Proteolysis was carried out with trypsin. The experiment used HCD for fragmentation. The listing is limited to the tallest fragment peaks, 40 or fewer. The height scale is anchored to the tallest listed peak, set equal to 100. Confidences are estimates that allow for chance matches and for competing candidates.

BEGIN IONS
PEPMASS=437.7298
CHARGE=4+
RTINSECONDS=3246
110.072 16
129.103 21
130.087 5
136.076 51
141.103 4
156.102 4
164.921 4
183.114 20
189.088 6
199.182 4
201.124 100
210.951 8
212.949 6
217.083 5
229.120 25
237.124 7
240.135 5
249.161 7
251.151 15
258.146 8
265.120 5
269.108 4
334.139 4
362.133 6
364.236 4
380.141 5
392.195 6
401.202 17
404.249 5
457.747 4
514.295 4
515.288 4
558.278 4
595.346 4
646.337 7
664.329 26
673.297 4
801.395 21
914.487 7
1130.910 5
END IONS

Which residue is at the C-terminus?
K = lysine.

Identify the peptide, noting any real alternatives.
DLIDTYLLHMEKEK
Conf.: confident

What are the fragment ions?
110.07: immonium H, 129.10: y1-H2O+, 130.09: y1-NH3+, 136.08: immonium Y, 189.09: int(DT-CO), 201.12: a2+, 217.08: int(DT), 229.12: b2+, 237.12: int(TY-CO), 251.15: int(LH), 258.15: y2-H2O+, 265.12: int(TY), 269.11: int(HM), 364.24: int(LLH), 392.20: y6-H2O++, 401.20: y6++, 404.25: y3+, 457.75: y7++, 515.29: y4-H2O+, 558.28: b5+, 646.34: y10++, 664.33: y5+, 801.40: y6+, 914.49: y7+

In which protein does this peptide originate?
Cytochrome P450 2B6 (CYP2B6, P20813), residues 263 to 276.